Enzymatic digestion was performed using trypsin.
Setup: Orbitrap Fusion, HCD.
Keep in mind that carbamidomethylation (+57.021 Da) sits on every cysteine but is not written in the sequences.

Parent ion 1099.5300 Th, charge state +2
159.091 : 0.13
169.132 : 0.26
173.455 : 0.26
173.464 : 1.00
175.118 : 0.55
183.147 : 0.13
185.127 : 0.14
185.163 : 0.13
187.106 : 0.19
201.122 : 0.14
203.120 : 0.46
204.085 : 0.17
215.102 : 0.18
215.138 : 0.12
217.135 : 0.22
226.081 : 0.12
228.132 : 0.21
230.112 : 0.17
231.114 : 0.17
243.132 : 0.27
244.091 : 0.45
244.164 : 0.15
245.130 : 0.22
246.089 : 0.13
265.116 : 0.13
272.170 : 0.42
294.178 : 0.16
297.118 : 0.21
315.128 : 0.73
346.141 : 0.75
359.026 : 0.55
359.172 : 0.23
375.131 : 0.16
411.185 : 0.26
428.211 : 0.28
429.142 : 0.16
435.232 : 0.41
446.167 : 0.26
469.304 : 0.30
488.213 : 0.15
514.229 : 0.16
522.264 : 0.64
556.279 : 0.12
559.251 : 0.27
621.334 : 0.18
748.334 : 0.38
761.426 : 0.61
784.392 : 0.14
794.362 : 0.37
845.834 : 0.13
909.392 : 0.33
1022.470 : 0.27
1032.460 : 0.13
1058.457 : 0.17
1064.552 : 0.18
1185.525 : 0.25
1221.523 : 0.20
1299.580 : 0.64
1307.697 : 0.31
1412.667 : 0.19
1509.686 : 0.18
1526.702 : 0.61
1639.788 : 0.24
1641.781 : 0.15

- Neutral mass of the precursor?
  Subtract 1.00728 from the m/z and multiply the result by 2: 2197.045 Da.

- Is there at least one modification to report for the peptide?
  No, none.

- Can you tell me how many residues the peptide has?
  Residue count: 18.

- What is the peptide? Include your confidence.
  LMNEAININYIDETEYPR
Confidence: secure

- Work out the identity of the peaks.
  y_1	175.12
y_2	272.17
y_3	435.23
y_6	794.36
y_7	909.39
y_8	1022.47
y_9	1185.53
y_10	1299.58
y_11	1412.67
y_12	1526.70
y_13	1639.79
b_2	245.13
b_3	359.17
b_4	488.21
b_5	559.25
y_12-NH3	1509.69
a_2	217.14
internal-NEA-H2O	297.12
internal-NEA	315.13
internal-MNE	375.13
internal-NEAI	428.21
internal-MNEA	446.17

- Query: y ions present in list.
  y1, y2, y3, y6, y7, y8, y9, y10, y11, y12 and y13.